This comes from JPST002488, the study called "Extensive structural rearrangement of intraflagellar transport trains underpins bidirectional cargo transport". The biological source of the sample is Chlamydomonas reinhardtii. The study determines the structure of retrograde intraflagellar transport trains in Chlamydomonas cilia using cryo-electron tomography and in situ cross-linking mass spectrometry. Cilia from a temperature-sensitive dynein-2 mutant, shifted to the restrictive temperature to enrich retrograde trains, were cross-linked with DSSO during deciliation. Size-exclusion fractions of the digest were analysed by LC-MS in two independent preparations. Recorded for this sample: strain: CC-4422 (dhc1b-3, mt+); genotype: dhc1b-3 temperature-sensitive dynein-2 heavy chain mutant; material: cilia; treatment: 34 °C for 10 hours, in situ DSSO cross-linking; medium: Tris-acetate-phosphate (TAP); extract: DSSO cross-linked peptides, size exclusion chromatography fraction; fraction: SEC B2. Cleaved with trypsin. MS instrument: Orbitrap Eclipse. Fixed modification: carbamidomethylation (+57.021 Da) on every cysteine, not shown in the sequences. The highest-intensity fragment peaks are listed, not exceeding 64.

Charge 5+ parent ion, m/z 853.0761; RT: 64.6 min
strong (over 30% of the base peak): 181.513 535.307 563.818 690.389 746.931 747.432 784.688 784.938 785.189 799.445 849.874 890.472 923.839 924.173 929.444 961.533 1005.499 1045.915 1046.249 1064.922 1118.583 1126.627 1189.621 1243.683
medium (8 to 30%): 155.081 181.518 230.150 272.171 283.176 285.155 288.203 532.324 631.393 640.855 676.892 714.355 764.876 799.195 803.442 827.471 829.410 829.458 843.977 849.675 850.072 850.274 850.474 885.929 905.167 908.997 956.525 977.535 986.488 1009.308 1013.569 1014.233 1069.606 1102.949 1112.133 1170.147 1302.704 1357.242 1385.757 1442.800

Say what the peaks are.
272.17 y2 +PR | 532.32 y4 +FI | 631.39 y5 +V | 803.44 y7 +GD | 890.47 y8 +S | 1005.50 y9 +D | 1118.58 y10 +I | 1189.62 y11 +A | 1302.70 y12 +I | 1112.13 y20^2+ | 923.84 y25^3+ | 961.53 y26^3+ +L | 1013.57 y28^3+ +GV | 1045.92 y29^3+ +P | 1064.92 y30^3+ +G | 230.15 b2 +TK | 956.53 b8 | 1069.61 b9 +L | 535.31 b9^2+ | 1126.63 b10 +G | 563.82 b10^2+ | 640.86 b12^2+ +PG | 690.39 b13^2+ +V | 746.93 b14^2+ +L | 849.68 precursor-NH3^5+ | 155.08 int(GP) | 285.16 int(LGN) | 747.43 b14^2+ isotope | 849.87 precursor-NH3^5+ isotope | 850.07 precursor-NH3^5+ 2nd isotope | 850.27 precursor-NH3^5+ 3rd isotope | 924.17 y25^3+ isotope | 1046.25 y29^3+ isotope

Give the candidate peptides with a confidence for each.
1) TKKPLCVELGPGVLGNIFDGIQRPLKQIAIDSGDVFIPR 0.99

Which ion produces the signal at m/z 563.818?
At m/z 563.818: b10^2+, corresponding to the first 10 residues (TKKPLCVELG), charge 2+.

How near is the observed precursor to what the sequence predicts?
The m/z calculates to 853.0764, so the error is -0.4 ppm.

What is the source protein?
H(+)-transporting two-sector ATPase (CHLRE_10g461050v5, A8I164), residues 76 to 114.